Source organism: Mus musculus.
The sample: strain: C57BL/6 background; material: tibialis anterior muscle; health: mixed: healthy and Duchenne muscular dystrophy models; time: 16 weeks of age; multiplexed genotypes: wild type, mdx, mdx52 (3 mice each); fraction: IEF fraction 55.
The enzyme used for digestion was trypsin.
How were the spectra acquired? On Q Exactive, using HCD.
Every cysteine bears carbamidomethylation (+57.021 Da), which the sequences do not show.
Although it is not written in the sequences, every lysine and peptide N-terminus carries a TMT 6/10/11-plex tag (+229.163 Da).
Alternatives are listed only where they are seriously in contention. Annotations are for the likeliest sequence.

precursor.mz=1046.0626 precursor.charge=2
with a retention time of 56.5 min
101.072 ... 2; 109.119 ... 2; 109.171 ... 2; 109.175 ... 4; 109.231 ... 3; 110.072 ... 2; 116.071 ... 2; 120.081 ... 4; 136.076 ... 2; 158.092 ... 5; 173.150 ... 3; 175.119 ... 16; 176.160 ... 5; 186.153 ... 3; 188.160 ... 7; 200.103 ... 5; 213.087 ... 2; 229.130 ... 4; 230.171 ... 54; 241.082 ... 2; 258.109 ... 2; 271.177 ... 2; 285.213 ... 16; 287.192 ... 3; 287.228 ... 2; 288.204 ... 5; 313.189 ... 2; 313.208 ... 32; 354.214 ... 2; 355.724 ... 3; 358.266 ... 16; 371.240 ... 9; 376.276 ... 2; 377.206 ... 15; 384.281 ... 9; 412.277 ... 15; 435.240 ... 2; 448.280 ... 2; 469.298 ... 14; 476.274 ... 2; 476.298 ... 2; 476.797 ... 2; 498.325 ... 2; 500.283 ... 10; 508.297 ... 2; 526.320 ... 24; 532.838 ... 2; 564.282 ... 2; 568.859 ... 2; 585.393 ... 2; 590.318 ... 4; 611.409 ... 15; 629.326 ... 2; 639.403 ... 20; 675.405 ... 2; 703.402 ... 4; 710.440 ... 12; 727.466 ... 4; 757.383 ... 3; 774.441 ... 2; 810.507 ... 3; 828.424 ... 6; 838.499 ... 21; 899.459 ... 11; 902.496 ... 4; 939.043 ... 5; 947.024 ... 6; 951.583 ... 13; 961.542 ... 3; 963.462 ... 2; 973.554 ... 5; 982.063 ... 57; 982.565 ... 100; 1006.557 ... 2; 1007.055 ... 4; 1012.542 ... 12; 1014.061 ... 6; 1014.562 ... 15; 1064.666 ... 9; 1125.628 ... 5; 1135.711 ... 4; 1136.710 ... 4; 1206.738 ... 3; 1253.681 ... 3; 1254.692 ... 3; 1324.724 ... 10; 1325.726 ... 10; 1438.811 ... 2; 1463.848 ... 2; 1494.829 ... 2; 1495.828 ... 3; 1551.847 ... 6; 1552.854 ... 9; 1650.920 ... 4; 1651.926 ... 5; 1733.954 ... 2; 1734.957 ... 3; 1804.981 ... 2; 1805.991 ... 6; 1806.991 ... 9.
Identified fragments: Imm-Q 101.072; y1-17 158.092; y1 175.119; intact tag 230.171; y2-17 271.177; y2 288.204; y3-64 371.240; b1 377.206; b2-64 412.277; y3 435.240; a2 448.280; b3-64 469.298; b2 476.274; y4-64 500.283; b4-64 526.320; y4 564.282; b4 590.318; y5-64 629.326; b5-64 639.403; a5 675.405; b5 703.402; b6-64 710.440; y6-64 757.383; b6 774.441; y7-64 828.424; b7-64 838.499; y8-64 899.459; b7 902.496; b8-64 951.583; y8 963.462; y9-64 1012.542; parent-64^2+ 1014.061; b9-64 1064.666; y10-64 1125.628; b10-64 1135.711; b10-64 isotope 1136.710; b11-64 1206.738; y11-64 1253.681; y11-64 isotope 1254.692; y12-64 1324.724; y12-64 isotope 1325.726; b13-64 1463.848; y14-64 1494.829; y14-64 isotope 1495.828; y15-64 1551.847; y15-64 isotope 1552.854; y16-64 1650.920; y16-64 isotope 1651.926
Likeliest peptide: M(+15.99)VGGIAQIIAAQEEM(+15.99)LR
P(correct): 90%
Bonds covered: 11 of 16
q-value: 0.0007
Protein: Talin-1 (Tln1, P26039)
Residues: 2494-2510
Species: Mus musculus
Order not fixed by the main ion series: A10-E13